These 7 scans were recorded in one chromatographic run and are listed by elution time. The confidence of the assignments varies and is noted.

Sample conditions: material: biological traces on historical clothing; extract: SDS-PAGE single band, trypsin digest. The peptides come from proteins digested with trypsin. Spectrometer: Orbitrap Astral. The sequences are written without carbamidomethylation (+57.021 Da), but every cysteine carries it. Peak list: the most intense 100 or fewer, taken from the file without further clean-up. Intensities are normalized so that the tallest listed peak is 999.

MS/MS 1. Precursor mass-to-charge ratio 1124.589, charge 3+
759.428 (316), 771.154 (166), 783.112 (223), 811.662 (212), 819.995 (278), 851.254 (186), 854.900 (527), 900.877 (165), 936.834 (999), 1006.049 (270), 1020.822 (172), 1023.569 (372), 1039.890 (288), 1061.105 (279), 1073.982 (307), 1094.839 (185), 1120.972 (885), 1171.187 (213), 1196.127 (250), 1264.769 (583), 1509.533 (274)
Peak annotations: -
Candidate: none found

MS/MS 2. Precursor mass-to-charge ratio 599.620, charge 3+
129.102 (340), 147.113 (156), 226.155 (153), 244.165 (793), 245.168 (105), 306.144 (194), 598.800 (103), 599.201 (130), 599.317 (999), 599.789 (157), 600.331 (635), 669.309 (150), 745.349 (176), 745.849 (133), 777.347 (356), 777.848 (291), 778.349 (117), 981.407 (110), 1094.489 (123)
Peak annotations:
147.113 → y1 +K
244.165 → y2 +P
981.407 → b8
1094.489 → b9 +L
669.309 → b11^2 +KD
777.347 → b13^2 +TD
129.102 → y1-18
226.155 → y2-18
245.168 → y2+i
777.848 → b13^2+i
778.349 → b13^2+2i
Candidate: M(+15.99)RVYDGENLKDTDPK
Reliability: probable
Modified residues: oxidation on M1 | Share of listed intensity explained: 52% | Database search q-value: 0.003 | Order taken from the database: M1-N8, K10-D11, T12-D13

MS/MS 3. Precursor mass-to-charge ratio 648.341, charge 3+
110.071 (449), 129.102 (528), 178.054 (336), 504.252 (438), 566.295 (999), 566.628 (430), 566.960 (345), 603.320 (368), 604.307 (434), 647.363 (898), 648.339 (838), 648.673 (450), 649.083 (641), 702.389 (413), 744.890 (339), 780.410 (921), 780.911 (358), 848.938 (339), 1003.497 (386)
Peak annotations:
504.252 → y5
603.320 → y6 +V
702.389 → y7 +V
744.890 → y15^2
780.410 → y16^2 +A
848.938 → y17^2 +H
566.295 → y17^3
648.339 → p^3
110.071 → imm H
566.628 → y17^3+i
566.960 → y17^3+2i
648.673 → p^3+i
780.911 → y16^2+i
Candidate: VFHAGTSLKDGQVVTNGGR
Reliability: probable
Modified residues: none | Share of listed intensity explained: 67% | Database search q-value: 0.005 | Order taken from the database: V1-F2, G5-Q12, T15-R19

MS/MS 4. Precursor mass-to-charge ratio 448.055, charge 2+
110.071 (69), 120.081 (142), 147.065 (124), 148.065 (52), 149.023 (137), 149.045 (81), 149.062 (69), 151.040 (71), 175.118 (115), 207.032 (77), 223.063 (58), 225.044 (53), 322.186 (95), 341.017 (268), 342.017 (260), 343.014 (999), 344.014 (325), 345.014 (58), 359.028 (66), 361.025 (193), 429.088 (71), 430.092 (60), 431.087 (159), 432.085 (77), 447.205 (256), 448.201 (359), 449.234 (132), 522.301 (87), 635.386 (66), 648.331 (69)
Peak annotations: -
Candidate: no reliable match

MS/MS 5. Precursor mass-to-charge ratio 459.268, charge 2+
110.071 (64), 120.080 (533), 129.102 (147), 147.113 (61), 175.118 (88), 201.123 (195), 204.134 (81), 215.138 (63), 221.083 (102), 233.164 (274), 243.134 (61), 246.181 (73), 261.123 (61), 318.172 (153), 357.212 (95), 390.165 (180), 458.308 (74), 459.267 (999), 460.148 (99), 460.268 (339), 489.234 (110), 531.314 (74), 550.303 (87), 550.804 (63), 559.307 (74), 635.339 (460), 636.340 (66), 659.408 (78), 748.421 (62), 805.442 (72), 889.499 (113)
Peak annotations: -
Candidate: no reliable match

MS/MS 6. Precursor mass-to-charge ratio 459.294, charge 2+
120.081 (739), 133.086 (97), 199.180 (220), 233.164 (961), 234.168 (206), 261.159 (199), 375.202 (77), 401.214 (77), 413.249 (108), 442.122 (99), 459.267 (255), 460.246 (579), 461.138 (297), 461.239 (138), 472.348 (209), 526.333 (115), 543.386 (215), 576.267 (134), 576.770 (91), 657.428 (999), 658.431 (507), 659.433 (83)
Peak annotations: -
Candidate: no confident match

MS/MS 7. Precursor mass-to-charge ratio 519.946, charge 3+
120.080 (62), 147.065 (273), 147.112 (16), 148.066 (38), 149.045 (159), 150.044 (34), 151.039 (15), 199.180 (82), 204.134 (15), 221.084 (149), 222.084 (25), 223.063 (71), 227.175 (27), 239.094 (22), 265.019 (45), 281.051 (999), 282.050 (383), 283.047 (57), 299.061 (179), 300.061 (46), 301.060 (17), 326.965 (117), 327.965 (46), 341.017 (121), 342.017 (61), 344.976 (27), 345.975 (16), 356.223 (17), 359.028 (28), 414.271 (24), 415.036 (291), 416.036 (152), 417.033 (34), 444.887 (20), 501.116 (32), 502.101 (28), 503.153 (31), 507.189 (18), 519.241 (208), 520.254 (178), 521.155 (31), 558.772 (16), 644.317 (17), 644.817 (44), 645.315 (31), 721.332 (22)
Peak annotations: -
Candidate: not identified